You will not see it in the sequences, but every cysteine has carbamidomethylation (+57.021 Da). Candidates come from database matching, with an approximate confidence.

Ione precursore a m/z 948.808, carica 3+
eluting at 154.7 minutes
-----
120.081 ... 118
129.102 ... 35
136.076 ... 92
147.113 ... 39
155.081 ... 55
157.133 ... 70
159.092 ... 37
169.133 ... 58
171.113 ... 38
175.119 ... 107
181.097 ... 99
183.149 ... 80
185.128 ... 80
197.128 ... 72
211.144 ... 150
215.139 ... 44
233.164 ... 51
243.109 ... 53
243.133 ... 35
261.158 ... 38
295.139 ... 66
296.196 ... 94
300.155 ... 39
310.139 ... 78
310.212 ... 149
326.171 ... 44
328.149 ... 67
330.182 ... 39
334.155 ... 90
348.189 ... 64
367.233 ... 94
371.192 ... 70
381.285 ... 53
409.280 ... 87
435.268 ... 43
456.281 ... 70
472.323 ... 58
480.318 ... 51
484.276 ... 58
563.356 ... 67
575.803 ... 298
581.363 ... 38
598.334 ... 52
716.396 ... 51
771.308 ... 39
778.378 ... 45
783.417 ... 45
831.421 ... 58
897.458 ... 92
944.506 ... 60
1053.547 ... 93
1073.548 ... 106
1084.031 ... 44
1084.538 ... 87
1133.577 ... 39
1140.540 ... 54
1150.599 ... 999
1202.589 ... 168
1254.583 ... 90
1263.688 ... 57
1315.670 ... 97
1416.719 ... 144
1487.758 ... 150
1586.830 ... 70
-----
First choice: ALEGIFM[Oxidation]SFQNPTEIPGVNNAYFLR 0.99
PTMs: oxidation on M7 | Molecular formula: C130H194N32O38S | Matched intensity: 59% | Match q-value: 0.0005
Annotated peaks: 120.081 (immonium F); 136.076 (immonium Y); 155.081 (int. PG); 157.133 (a2); 171.113 (int. GI); 175.119 (y1); 183.149 (int. IP-CO); 185.128 (b2); 211.144 (int. IP); 215.139 (int. LE-CO); 233.164 (int. IF-CO); 243.109 (int. QN); 243.133 (int. LE); 261.158 (int. IF); 300.155 (int. LEG); 310.139 (int. PTE-H2O); 328.149 (int. PTE); 367.233 (int. IPGV); 371.192 (b4); 435.268 (y3); 456.281 (a5); 484.276 (b5); 575.803 (y10²⁺); 598.334 (y4); 778.378 (b7); 783.417 (y6); 897.458 (y7); 1053.547 (y9); 1133.577 (y10-NH3); 1140.540 (b10); 1150.599 (y10); 1254.583 (b11); 1263.688 (y11)

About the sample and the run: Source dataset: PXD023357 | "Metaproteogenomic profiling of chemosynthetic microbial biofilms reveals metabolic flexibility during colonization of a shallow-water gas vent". Conditions of this sample: organism: microbial mat metagenome (Epsilon- and Gammaproteobacteria); material: filamentous microbial biofilm; setting: shallow-water marine gas vent, about 3 m depth; extract: total protein, Laemmli buffer and urea, in-gel trypsin digest; method: label-free nanoLC-MS/MS, C18, Q Exactive HF, data-dependent acquisition. Proteolysis was carried out with trypsin.